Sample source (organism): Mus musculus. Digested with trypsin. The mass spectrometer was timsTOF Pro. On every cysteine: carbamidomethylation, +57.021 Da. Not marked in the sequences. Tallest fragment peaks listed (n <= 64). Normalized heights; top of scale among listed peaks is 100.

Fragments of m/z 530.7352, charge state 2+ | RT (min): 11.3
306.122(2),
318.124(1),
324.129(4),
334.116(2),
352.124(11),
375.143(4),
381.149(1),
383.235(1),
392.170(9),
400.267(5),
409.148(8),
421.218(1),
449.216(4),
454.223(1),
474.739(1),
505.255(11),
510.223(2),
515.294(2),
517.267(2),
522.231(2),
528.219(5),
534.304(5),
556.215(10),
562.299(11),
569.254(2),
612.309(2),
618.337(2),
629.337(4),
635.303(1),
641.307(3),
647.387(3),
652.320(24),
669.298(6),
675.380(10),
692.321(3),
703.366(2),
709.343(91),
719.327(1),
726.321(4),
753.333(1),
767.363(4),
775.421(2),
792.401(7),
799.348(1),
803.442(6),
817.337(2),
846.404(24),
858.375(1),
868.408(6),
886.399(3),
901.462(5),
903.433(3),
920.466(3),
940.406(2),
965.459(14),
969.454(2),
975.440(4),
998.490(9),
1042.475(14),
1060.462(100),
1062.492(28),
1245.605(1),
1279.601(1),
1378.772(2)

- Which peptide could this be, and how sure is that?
  - (+27.99)-GEHGFIGCR (prob. 85%)

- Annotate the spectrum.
  318.124 y2-17 | 324.129 a3 | 334.116 b3-18 | 352.124 b3 | 375.143 y3-17 | 381.149 a4 | 392.170 y3 | 409.148 b4 | 505.255 y4 | 528.219 a5 | 556.215 b5 | 635.303 y5-17 | 641.307 a6 | 652.320 y5 | 669.298 b6 | 692.321 y6-17 | 709.343 y6 | 726.321 b7 | 846.404 y7 | 975.440 y8 | 1060.462 precursor

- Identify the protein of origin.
  Fascin (Fscn1, Q61553), residues 390 to 398.

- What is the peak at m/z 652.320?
  m/z 652.320 is labelled y5, which refers to the last 5 residues (FIGCR), charge 1+.

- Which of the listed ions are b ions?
  b3, b4, b5, b6 and b7.